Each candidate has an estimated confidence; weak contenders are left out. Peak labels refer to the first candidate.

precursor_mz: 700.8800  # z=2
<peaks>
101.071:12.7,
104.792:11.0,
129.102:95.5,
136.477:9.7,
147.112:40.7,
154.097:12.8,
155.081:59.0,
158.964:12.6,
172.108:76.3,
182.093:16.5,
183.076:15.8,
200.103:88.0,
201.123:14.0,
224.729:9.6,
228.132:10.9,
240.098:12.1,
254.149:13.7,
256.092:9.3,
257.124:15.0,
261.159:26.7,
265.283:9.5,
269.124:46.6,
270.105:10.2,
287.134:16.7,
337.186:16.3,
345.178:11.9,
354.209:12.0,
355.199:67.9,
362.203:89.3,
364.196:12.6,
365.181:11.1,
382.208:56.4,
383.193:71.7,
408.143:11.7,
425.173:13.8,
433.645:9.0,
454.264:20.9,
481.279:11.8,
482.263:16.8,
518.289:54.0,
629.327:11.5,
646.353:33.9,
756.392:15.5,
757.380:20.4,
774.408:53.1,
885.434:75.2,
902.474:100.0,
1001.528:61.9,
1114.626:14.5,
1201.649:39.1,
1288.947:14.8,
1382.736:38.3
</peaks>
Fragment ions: 147.112 = y1+ +K, 261.159 = y2+ +N, 362.203 = y3+ +T, 518.289 = y5+ +GV, 646.353 = y6+ +Q, 774.408 = y7+ +Q, 902.474 = y8+ +Q, 1001.528 = y9+ +V, 1114.626 = y10+ +L, 1201.649 = y11+ +S, 200.103 = b2+ +QA, 287.134 = b3+ +S, 129.102 = y1-H2O+, 345.178 = y3-NH3+, 629.327 = y6-NH3+, 756.392 = y7-H2O+, 757.380 = y7-NH3+, 885.434 = y8-NH3+, 182.093 = b2-H2O+, 183.076 = b2-NH3+, 269.124 = b3-H2O+, 270.105 = b3-NH3+, 382.208 = b4-H2O+, 383.193 = b4-NH3+, 481.279 = b5-H2O+, 482.263 = b5-NH3+, 101.071 = a1+, 172.108 = a2+, 201.123 = int. SL, 228.132 = int. VQ, 257.124 = int. QQ
Interpretation: QASLVQQQGVTNK
Estimated confidence: near certain
Calculated mass: 1399.7419 Da | Mass error: +2.5 ppm | Matched intensity: 76% | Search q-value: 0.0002 | From protein: Vacuolar proton pump subunit B (BJF96_g7959, A0A2J8ER40) | Taxon: Verticillium dahliae | Neutral mass: 1399.745 Da | Order taken from the database: Q1-A2, G9-V10

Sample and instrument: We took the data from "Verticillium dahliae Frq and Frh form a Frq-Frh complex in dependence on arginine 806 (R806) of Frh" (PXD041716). The sample comes from Verticillium dahliae JR2. The sample: strain: JR2; material: mycelium; medium: simulated xylem medium; time: 2 days; extract: GFP pull-down eluate. Enzyme used for proteolysis: trypsin. Instrument = Q Exactive HF. Peaks come from MaxQuant's processed lists, in which most multiply charged fragments are given as 1+.